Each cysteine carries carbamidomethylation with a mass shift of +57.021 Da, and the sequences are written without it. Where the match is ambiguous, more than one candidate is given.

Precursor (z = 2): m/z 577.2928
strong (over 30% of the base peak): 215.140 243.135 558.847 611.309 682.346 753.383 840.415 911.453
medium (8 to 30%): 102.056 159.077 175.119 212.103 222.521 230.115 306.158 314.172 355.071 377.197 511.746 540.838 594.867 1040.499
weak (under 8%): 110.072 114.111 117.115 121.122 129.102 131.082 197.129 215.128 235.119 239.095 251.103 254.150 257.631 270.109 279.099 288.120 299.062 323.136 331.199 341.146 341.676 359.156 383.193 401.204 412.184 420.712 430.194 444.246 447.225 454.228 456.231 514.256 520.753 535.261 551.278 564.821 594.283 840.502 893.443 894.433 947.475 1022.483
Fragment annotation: y1 +R at 175.119 | y2 +M at 306.158 | y3 +A at 377.197 | y4 +H at 514.256 | y5 +P at 611.309 | y6 +A at 682.346 | y6++ at 341.676 | y7 +A at 753.383 | y8 +S at 840.415 | y8++ at 420.712 | y9 +A at 911.453 | y9++ at 456.231 | y10 +E at 1040.499 | y10++ at 520.753 | b2 +LE at 243.135 | b3 +A at 314.172 | b4 +S at 401.204 | y5-NH3 at 594.283 | y9-H2O at 893.443 | y9-NH3 at 894.433 | y9-H2O++ at 447.225 | y10-H2O at 1022.483 | y10-H2O++ at 511.746 | b4-H2O at 383.193 | b5-H2O at 454.228 | a2 at 215.140 | AS-CO internal at 131.082 | AS internal at 159.077 | ASA-H2O internal at 212.103 | ASA internal at 230.115 | PH internal at 235.119 | EAS-H2O internal at 270.109 | EAS internal at 288.120 | EASA internal at 359.156 | imm. E at 102.056 | imm. H at 110.072
Peptide call: LEASAAPHAMR (0.99)
Mods: none | Theoretical neutral mass: 1152.5710 Da | Precursor mass error: +0.1 ppm | Share of listed intensity explained: 80% | Bond coverage: 10 of 10 | Species: Homo sapiens

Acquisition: The sample material stems from Homo sapiens. Frag. method: HCD.